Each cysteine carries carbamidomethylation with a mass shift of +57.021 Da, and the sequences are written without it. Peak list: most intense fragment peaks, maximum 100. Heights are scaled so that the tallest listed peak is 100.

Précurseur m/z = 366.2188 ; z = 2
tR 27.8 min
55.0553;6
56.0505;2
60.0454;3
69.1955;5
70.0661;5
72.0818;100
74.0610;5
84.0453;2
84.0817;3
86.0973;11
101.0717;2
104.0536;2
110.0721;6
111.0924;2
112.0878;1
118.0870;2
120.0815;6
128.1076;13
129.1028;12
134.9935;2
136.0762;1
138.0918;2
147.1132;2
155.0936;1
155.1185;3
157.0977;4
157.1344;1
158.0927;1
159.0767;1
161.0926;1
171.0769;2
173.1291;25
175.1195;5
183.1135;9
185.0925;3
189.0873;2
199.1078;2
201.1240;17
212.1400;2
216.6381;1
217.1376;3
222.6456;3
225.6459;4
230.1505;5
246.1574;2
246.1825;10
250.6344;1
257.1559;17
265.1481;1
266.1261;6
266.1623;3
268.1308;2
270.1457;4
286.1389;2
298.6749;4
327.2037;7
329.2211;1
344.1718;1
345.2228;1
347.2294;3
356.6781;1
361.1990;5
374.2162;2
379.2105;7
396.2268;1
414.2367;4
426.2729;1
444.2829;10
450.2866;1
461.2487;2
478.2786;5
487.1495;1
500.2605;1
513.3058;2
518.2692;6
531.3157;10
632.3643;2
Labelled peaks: 118.09 y1, 246.18 y2, 347.23 y3, 444.28 y4, 222.65 y4^2+, 531.32 y5, 266.16 y5^2+, 632.36 y6, 201.12 b2, 329.22 y3-H2O, 426.27 y4-H2O, 513.31 y5-H2O, 257.16 y5-H2O^2+, 183.11 b2-H2O, 270.15 b3-H2O, 298.67 b6-H2O^2+, 173.13 a2, 157.10 SP-CO internal, 161.09 TS-CO internal, 171.08 TS-H2O internal, 185.09 SP internal, 189.09 TS internal, 199.11 PT internal, 212.14 TK-H2O internal, 230.15 TK internal, 268.13 TSP-H2O internal, 286.14 TSP internal, 327.20 PTK internal, 414.24 SPTK internal, 60.05 S immonium, 70.07 P immonium, 72.08 V immonium, 74.06 T immonium, 84.08 K-NH3 immonium
Interpretation: VTSPTKV (99%)
Formula: C32H58N8O11; Monoisotopic mass: 730.4225 Da; Mass error: +0.7 ppm; Cleavages seen: 6 of 6; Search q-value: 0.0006; From protein: Caldesmon 1 (Cald1, E9QA15); Location: 762-768; Protein's organism: Mus musculus; Residues the ladder does not order: none
Likely co-fragmented peptide: HQLVVGSQAR (3+, m/z 365.54): 175.12 y1, 246.16 y2, 266.13 b2, 374.22 y3, 379.21 b3, 461.25 y4, 478.28 b4, 518.27 y5

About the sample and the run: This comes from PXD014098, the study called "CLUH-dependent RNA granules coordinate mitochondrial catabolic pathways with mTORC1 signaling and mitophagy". The sample was obtained from Mus musculus. Sample conditions: material: primary hepatocytes; genotype: liver-specific Cluh knockout. The proteins were cleaved with trypsin. Instrument and fragmentation method: Q Exactive, HCD.